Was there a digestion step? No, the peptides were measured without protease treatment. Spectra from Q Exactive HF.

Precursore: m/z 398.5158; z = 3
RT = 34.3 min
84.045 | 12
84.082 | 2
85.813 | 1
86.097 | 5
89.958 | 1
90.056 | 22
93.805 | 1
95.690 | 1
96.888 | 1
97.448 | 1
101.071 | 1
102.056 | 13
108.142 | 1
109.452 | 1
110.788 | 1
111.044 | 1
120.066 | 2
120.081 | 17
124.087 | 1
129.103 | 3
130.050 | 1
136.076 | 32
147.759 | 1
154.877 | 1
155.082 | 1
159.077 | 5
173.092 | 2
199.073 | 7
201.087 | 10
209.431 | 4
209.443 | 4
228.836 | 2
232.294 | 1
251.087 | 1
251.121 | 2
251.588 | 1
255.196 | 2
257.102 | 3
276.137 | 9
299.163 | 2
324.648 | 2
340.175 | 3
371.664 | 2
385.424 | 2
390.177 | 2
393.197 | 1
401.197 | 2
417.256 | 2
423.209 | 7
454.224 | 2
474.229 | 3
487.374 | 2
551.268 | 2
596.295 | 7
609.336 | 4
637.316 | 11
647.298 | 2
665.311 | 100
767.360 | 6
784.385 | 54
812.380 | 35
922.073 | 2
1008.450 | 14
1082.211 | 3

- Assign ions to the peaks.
  90.06 is y1, 423.21 is b3, 551.27 is b4, 276.14 is b4^2+, 665.31 is b5, 812.38 is b6, 201.09 is y2-H2O, 647.30 is b5-H2O, 324.65 is b5-NH3^2+, 637.32 is a5, 784.39 is a6, 390.18 is internal-QNF, 84.05 is E-H2O immonium, 101.07 is Q immonium, 102.06 is E immonium, 120.08 is F immonium, 136.08 is Y immonium

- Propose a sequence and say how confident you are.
  REHQNFYEA
Confidence in the match: confident

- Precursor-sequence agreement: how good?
  The expected m/z is 398.5160, making the error -0.5 ppm.